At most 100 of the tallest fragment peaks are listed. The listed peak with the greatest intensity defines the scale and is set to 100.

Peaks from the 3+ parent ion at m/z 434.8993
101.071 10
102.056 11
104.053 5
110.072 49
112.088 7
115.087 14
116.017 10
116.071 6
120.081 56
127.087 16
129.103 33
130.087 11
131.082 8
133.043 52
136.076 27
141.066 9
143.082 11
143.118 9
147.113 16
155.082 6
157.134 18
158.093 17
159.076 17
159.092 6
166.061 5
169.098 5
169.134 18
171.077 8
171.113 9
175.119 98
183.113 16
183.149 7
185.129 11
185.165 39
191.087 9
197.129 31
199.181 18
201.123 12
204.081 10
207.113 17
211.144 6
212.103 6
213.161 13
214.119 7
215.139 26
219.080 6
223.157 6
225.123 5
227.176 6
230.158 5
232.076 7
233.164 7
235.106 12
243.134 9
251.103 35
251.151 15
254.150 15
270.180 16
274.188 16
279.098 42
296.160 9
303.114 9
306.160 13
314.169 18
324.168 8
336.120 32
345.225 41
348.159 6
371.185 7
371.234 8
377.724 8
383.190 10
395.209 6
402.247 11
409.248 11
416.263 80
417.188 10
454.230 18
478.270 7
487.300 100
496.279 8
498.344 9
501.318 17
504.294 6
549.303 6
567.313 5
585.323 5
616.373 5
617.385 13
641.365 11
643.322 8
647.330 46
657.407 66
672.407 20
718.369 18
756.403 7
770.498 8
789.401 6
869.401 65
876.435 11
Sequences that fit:
1. ELALSAAC[Carbamidomethyl]AAAVR, 0.99
Mods: carbamidomethylation on C8
Precursor mass error: -0.1 ppm
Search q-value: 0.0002
From protein: Multifunctional cyclase-dehydratase-3-O-methyl transferase TcmN (tcmN1, A0ABY3YTA2)
Residues: 18-30
Order taken from the database: E1-L2
Fragment ions: 102.056 -> a1, 112.088 -> imm. R-NH3, 133.043 -> imm. C(cam), 158.093 -> y1-NH3, 175.119 -> y1, 214.119 -> internal AAA, 215.139 -> a2, 225.123 -> b2-H2O, 243.134 -> b2, 274.188 -> y2, 296.160 -> b3-H2O, 303.114 -> internal AAC[Carbamidomethyl], 314.169 -> b3, 324.168 -> y6++, 345.225 -> y3, 395.209 -> y8++, 409.248 -> b4-H2O, 416.263 -> y4, 487.300 -> y5, 496.279 -> b5-H2O, 567.313 -> b6-H2O, 585.323 -> b6, 647.330 -> y6, 718.369 -> y7, 789.401 -> y8, 876.435 -> y9

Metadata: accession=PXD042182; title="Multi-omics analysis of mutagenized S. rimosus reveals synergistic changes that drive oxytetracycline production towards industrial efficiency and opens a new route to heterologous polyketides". Sample origin: Streptomyces rimosus subsp. rimosus. The sample: material: cells. Protein cleavage by trypsin. The measurements were made on Q Exactive HF. Processing: isotope clusters collapsed and converted to charge 1; other peaks left as measured.